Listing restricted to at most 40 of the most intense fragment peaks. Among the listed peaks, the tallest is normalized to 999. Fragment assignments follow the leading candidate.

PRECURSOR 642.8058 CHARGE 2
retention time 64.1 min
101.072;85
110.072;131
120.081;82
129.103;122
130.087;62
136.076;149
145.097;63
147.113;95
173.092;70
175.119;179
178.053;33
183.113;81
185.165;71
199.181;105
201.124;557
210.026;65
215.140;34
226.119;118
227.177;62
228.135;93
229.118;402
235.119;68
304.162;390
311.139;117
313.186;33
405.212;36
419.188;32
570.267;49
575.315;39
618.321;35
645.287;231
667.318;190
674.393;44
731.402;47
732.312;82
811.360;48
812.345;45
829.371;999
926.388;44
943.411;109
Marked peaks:
y1+: 175.119
internal LL-CO: 199.181
a2+: 201.124
internal LL: 227.177
internal LN: 228.135
b2+: 229.118
y2+: 304.162
y3+: 419.188
y5+: 645.287
y6+: 732.312
y7-H2O+: 811.360
y7-NH3+: 812.345
y7+: 829.371
y8-NH3+: 926.388
y8+: 943.411
Best hit: DLLNPSPEDER
Match confidence: 99%
Modifications: none | Chemical formula: C53H85N15O22 | Calculated mass: 1283.5994 Da | Explained intensity: 64% | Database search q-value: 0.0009

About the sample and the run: The sample was prepared from Ixodes scapularis. Extracellular vesicles secreted by ex vivo cultured salivary glands of partially fed adult female Ixodes scapularis were purified on a sucrose density gradient and their protein cargo was characterised by label-free proteomics. This is a descriptive cargo catalogue from two independent vesicle preparations, with no compared conditions. Experimental condition: material: salivary gland extracellular vesicles; time: partially fed adult female, 24 hours ex vivo culture; medium: L15C300 vesicle-free medium; extract: sucrose gradient vesicle fraction. Proteolysis was carried out with trypsin. Run on Q Exactive HF.